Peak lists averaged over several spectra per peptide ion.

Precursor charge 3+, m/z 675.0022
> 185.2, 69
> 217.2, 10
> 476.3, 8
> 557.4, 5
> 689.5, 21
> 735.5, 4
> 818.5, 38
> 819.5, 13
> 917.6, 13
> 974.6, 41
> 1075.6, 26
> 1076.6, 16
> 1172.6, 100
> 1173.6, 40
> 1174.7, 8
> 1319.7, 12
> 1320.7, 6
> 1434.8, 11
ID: IVVNYDFPTGVEDYVHR
Reliability: 0.99
Mods: none | Order not fixed by the main ion series: I1-Y5, D13-R17
Marked peaks: 689.5 y5; 818.5 y6; 917.6 y7; 974.6 y8; 1075.6 y9; 1172.6 y10; 1319.7 y11; 1434.8 y12; 557.4 y4-NH3; 185.2 a2; 819.5 y6 iso1; 1076.6 y9 iso1; 1173.6 y10 iso1; 1320.7 y11 iso1

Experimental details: The sample analysed here came from Zea mays. Method used for fragmentation: HCD. Fragments were measured at unit resolution, so match them within 0.5 m/z.